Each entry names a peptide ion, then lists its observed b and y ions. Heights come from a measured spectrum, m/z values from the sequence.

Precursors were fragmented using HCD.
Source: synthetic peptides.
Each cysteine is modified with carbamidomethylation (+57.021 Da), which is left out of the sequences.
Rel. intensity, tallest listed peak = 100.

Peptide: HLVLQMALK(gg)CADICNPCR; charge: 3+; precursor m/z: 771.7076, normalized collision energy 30
175.1190 18 y(1)
251.1503 66 b(2)
296.1843 8 b(5)++
335.1496 5 y(2)
350.2187 30 b(3)
397.2231 20 b(7)++
432.2024 46 y(3)
463.3027 22 b(4)
546.2453 29 y(4)
574.8340 11 b(9)++
591.3613 35 b(5)
704.2999 22 y(10)++
706.2759 64 y(5)
722.4018 37 b(6)
760.8420 9 y(11)++
793.4389 59 b(7)
819.3600 49 y(6)
861.8808 7 y(13)++
906.5229 51 b(8)
925.9100 8 y(14)++
934.3870 68 y(7)
1005.4241 64 y(8)
1031.9863 10 y(16)++
1165.4547 100 y(9)
1407.5927 17 y(10)

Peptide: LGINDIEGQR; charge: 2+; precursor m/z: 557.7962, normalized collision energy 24
171.1128 15 b(2)
175.1190 10 y(1)
284.1969 22 b(3)
303.1775 3 y(2)
360.1990 41 y(3)
398.2398 14 b(4)
416.2014 10 y(7)++
472.7434 51 y(8)++
489.2416 82 y(4)
501.2542 15 y(9)++
513.2667 25 b(5)
602.3256 43 y(5)
626.3508 7 b(6)
717.3526 41 y(6)
755.3934 5 b(7)
831.3955 100 y(7)
940.4734 2 b(9)
944.4796 9 y(8)
1001.5010 27 y(9)

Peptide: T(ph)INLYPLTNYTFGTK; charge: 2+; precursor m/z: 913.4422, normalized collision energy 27
295.1053 2 b(2)
409.1483 7 b(3)
522.2324 5 b(4)
553.2980 2 y(5)
571.2980 4 y(10)++
652.8297 4 y(11)++
685.2957 1 b(5)
716.3614 1 y(6)
830.4043 2 y(7)
931.4520 3 y(8)
1044.5360 2 y(9)
1141.5887 100 y(10)
1304.6521 22 y(11)
1417.7362 7 y(12)
1531.7792 2 y(13)

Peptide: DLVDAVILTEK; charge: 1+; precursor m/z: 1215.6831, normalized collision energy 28
147.1128 1 y(1)
229.1183 5 b(2)
276.1554 2 y(2)
328.1867 5 b(3)
377.2031 13 y(3)
443.2137 6 b(4)
490.2871 44 y(4)
514.2507 55 b(5)
603.3712 46 y(5)
613.3192 100 b(6)
702.4396 13 y(6)
726.4033 66 b(7)
773.4767 19 y(7)
839.4873 25 b(8)
888.5037 8 y(8)
940.5350 12 b(9)
987.5721 4 y(9)
1069.5775 2 b(10)
1100.6561 5 y(10)

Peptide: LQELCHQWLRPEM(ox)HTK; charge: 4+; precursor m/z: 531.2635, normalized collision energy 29
147.1128 12 y(1)
242.1499 28 b(2)
248.1605 7 y(2)
371.1925 4 b(3)
457.7293 1 y(7)++
493.5822 7 y(11)+++
514.2713 6 y(8)++
530.9330 17 b(12)+++
546.9258 17 y(12)+++
584.6205 17 y(13)+++
607.3110 14 y(9)++
627.6346 100 y(14)+++
644.3073 3 b(5)
659.3137 16 b(15)+++
670.3209 36 y(15)+++
671.3403 14 y(10)++
739.8697 19 y(11)++
758.3502 3 y(6)
819.8850 13 y(12)++
876.4271 6 y(13)++